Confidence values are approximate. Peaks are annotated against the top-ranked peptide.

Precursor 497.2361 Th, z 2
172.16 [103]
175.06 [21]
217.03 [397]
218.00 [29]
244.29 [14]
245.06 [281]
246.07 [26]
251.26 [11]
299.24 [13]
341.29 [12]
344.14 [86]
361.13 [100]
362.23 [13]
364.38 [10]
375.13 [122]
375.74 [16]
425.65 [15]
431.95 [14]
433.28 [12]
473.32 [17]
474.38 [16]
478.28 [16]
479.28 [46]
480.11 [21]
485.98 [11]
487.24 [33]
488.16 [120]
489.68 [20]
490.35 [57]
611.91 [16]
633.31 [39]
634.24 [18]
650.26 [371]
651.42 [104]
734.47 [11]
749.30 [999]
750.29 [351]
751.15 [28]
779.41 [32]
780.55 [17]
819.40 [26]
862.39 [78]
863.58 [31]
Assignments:
  175.06 y1 +R
  361.13 y2 +W
  490.35 y3 +E
  650.26 y4 +C(cam)
  749.30 y5 +V
  375.13 y5++
  862.39 y6 +I
  245.06 b2 +MI
  344.14 b3 +V
  819.40 b6 +C(cam)EW
  217.03 a2
  488.16 parent-H2O++
  362.23 y2 iso1
  651.42 y4 iso1
  750.29 y5 iso1
  863.58 y6 iso1
Proposed sequence: MIVC(cam)EWR
Reliability: high, 99%
PTMs: carbamidomethylation on C4
Monoisotopic mass: 992.4572 Da
Share of listed intensity explained: 84%
Source protein: Uncharacterized protein (HNR31_001154, A0A7V9Z5F9)
Taxon: Thermaerobacillus caldiproteolyticus
Order not fixed by the main ion series: none

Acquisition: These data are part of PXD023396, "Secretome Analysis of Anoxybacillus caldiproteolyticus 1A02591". The sample derives from Thermaerobacillus caldiproteolyticus. Culture supernatant after 12 h at 55°C in casein medium; proteins precipitated with TCA/acetone, denatured in guanidine-HCl, reduced, alkylated, trypsin digested, ZipTip C18 desalted; LC-MS/MS on LTQ Orbitrap Elite. The sample: strain: 1A02591; material: culture supernatant (secretome); medium: casein medium (0.3% casein, 0.2% yeast extract, artificial seawater, pH 7.5); time: 12 h growth at 55°C; extract: TCA/acetone precipitated proteins, trypsin digest; genome: JAEILW000000000. The protein sample was treated with trypsin for digestion. The instrument was LTQ Orbitrap Elite, and the fragmentation method was CID. Expect fragment mass errors of up to 0.5 m/z.